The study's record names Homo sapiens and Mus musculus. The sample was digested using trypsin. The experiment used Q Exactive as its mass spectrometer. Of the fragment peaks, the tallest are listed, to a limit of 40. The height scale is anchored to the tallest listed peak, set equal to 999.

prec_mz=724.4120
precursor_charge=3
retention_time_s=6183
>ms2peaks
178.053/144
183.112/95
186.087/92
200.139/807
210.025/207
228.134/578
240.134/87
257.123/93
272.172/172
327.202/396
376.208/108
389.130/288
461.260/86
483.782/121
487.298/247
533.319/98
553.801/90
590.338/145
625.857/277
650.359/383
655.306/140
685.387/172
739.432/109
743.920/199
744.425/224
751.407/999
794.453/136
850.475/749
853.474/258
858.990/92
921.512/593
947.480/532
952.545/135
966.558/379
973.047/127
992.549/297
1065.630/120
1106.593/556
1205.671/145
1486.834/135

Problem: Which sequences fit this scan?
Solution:
1. NLVEKTPALVNAAVTYSKPR - confident, 99%

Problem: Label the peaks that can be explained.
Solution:
int NA: 186.087
a2: 200.139
b2: 228.134
int NAA: 257.123
y2: 272.172
b3: 327.202
y6^2: 376.208
y8^2: 461.260
b9^2: 483.782
y4: 487.298
b10^2: 533.319
y10^2: 553.801
b11^2: 590.338
b12^2: 625.857
y5: 650.359
b6: 685.387
y14^2: 743.920
y14^2+i: 744.425
y6: 751.407
y7: 850.475
b8: 853.474
y8: 921.512
b9: 966.558
y9: 992.549
b10: 1065.630
y10: 1106.593
y11: 1205.671
y14: 1486.834